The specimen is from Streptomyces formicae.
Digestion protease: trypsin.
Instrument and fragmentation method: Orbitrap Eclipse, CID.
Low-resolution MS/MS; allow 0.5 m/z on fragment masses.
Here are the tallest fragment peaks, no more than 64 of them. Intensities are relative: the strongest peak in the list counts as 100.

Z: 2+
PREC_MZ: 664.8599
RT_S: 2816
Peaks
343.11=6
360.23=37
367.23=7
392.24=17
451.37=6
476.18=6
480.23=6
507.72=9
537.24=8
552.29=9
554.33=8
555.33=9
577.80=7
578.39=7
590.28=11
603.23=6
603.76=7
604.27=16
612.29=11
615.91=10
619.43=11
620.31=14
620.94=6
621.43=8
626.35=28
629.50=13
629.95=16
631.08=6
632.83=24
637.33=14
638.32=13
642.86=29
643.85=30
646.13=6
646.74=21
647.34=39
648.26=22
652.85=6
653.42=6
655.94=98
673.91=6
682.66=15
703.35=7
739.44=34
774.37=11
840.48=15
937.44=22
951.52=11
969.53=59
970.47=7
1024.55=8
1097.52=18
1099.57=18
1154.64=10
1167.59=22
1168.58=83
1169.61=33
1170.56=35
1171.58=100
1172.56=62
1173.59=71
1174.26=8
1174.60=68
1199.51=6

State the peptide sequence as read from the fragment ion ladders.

The neutral mass calculated from the precursor m/z 664.8599 and charge 2+ is 1327.705 Da.

y ions: C-terminus first, starting mass water plus a proton (19.018):
y? 360.23: +341.21 = residues not identified by this step
y? 590.28: +230.05 = perhaps D + D, or E + T, or M + V (order unknown)
y? 703.35: +113.07 = L/I
y? 774.37: +71.02 = A
y? 937.44: +163.07 = Y
Delta (MH+ - last y): 391.27 = S with the terminal +304.21

Here is the b series, read from the N-terminus and starting from a proton (1.007):
b1 392.24: +391.23 = S with the terminal +304.21
b2 555.33: +163.09 = Y
b3 626.35: +71.02 = A
b4 739.44: +113.09 = L/I
b5 840.48: +101.04 = T
b6 969.53: +129.05 = E
b7 1097.52: +127.99 = Q
b8 1154.64: +57.12 = G
Beyond the last b ion, up to the whole peptide (MH+, less water): 156.06 = R

Record: peptide [TMTpro]-SYAITEQGR, matched; mass 1327.706 Da, calculated. The steps do not tell L from I, so the letters chosen there are not shown by the ladders.

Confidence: 0.99
Fragment ions:
360.23: y3
392.24: b1
537.24: b2-H2O
555.33: b2
590.28: y5
626.35: b3
655.94: precursor-H2O^2+
703.35: y6
739.44: b4
774.37: y7
840.48: b5
937.44: y8
951.52: b6-H2O
969.53: b6
970.47: b6 isotope
1097.52: b7
1154.64: b8